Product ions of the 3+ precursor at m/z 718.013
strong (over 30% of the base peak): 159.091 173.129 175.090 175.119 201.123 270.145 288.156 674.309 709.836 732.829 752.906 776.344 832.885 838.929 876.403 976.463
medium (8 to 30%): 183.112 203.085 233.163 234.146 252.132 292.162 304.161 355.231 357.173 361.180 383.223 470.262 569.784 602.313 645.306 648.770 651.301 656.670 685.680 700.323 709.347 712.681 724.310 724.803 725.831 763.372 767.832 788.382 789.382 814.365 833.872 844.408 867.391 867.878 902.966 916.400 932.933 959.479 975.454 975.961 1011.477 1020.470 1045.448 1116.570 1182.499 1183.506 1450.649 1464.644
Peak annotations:
175.119	y1 +R
304.161	y2 +E
361.180	y3 +G
674.309	y6 +PSE
916.400	y8 +NQ
1045.448	y9 +E
1182.499	y10 +H
648.770	y11^2 +N
1464.644	y13 +PA
732.829	y13^2
776.344	y14^2 +S
832.885	y15^2 +L
876.403	y16^2 +S
932.933	y17^2 +L
976.463	y18^2 +S
201.123	b2 +LS
288.156	b3 +S
788.382	b15^2
724.310	y13-NH3^2
767.832	y14-NH3^2
867.391	y16-H2O^2
867.878	y16-NH3^2
1011.477	y19-NH3^2
183.112	b2-H2O
270.145	b3-H2O
383.223	b4-H2O
470.262	b5-H2O
173.129	a2
1183.506	y10 isotope
Likeliest peptide: LSSLSLSPANHENQPSEGER, probability 99%
PTMs: none | Monoisotopic mass: 2151.0192 Da | Intensity explained: 55% | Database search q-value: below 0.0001 | From protein: Meiosis regulator and mRNA stability factor 1 (MARF1, Q9Y4F3) | Precursor neutral mass: 2151.017 Da | Residues whose order the peaks leave open: L1-S2, P8-A9, N13-Q14, S16-E17

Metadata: Species in the dataset: Homo sapiens and Mus musculus. Protease: trypsin. For these measurements the instrument was Q Exactive.